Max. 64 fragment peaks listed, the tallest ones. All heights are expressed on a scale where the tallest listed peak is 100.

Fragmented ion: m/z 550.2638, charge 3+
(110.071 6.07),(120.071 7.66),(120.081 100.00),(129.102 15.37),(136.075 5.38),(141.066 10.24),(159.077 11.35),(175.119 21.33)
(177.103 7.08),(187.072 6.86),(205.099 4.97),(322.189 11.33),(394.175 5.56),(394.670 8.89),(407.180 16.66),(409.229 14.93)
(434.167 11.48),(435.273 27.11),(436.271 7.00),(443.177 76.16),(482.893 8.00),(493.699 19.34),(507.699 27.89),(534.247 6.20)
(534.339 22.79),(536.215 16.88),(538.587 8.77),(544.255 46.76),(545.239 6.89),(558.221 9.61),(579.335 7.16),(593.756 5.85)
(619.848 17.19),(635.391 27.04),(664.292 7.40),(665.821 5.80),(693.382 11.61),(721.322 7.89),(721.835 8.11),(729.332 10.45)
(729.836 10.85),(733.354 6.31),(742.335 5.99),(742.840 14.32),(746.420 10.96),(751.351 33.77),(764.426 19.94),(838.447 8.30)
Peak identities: 175.119 y(1); 322.189 y(2); 435.273 y(3); 534.339 y(4); 635.391 y(5); 764.426 y(6); 544.255 y(9)++; 665.821 y(12)++; 751.351 y(14)++; 205.099 b(2); 746.420 y(6)-H2O; 742.335 y(14)-H2O++; 742.840 y(14)-NH3++; 545.239 b(6)-NH3; 177.103 a(2); 120.081 immonium F
Match: FGNGSVLGDETVLFR + a calcium ion in place of two protons (+37.947 Da) (site open) (90%)
Protein: CO dehydrogenase/acetyl-CoA synthase delta subunit, TIM barrel (DEACI_1303, A0A8S0VXF1) | Location: 66-80 | Species: Acididesulfobacillus acetoxydans | Observed mass: 1647.770 Da

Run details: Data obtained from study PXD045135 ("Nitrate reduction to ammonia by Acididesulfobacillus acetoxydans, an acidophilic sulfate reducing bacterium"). Sample origin: Acididesulfobacillus acetoxydans. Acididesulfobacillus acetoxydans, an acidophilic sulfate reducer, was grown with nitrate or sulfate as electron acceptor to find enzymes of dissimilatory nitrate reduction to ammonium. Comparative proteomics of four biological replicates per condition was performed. Sample conditions: strain: DSM 29876; material: cells; medium: anoxic basal medium with glycerol and yeast extract; time: mid-exponential phase; treatment: nitrate as electron acceptor (20 mM nitrate). The protein sample was treated with trypsin for digestion. Precursors were fragmented using HCD; instrument: Orbitrap Exploris 480.